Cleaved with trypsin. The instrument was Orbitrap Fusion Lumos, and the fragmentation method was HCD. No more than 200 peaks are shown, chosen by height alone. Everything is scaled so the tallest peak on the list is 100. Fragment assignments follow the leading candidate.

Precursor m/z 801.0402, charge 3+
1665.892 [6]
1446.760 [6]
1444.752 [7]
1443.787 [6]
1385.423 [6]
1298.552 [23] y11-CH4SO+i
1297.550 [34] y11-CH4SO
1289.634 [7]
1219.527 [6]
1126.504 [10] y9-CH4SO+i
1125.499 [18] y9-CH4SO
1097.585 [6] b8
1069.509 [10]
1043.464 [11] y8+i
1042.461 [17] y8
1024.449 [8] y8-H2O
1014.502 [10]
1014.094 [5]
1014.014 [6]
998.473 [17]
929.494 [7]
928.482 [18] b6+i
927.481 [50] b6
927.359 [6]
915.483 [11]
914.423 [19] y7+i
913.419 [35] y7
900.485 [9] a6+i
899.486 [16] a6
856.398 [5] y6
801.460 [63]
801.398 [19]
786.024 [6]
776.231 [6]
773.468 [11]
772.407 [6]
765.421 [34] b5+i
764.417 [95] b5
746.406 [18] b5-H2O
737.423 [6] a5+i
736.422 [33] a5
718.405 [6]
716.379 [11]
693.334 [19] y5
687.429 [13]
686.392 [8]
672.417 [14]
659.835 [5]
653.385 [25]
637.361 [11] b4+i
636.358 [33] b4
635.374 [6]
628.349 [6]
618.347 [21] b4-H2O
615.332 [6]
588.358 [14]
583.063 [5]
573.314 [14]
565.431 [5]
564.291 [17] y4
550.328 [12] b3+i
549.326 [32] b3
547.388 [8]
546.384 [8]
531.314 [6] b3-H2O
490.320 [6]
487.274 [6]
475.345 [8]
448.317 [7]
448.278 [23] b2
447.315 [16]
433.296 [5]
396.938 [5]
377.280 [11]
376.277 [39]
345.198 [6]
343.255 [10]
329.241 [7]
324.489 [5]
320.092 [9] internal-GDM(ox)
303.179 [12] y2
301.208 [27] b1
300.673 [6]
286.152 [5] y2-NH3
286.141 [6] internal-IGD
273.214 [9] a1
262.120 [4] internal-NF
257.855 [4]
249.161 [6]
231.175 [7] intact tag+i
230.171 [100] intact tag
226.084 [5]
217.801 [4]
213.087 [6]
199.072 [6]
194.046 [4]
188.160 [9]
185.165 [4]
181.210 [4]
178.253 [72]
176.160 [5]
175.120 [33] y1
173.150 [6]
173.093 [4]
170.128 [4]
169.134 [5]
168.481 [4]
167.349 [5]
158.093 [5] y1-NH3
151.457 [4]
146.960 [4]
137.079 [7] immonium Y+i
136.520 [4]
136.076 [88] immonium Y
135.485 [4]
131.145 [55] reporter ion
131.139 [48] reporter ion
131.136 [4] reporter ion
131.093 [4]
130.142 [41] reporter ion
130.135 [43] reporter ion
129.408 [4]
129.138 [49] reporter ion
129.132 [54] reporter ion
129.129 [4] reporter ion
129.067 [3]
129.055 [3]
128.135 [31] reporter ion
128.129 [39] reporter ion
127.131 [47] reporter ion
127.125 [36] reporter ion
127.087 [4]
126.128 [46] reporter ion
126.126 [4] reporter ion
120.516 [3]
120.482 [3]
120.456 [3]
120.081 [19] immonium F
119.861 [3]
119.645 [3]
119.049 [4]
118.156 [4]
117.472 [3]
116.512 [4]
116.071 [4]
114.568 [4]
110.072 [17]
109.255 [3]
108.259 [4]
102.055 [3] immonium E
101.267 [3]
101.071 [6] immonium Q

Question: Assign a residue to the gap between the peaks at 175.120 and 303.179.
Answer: Here the gap is 128.059, a match for glutamine (Q) with its residue mass of 128.059.

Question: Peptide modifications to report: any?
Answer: Yes. Reportable: a TMT 6/10/11-plex tag on the N-terminus and oxidation on M10.

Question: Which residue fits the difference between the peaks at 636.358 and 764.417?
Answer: Gap: 128.059 | Match: glutamine (Q) | Residue mass: 128.059

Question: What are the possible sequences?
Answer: (tmt)-AFTSQYIGDM(ox)EGYENFQR (high, 99%)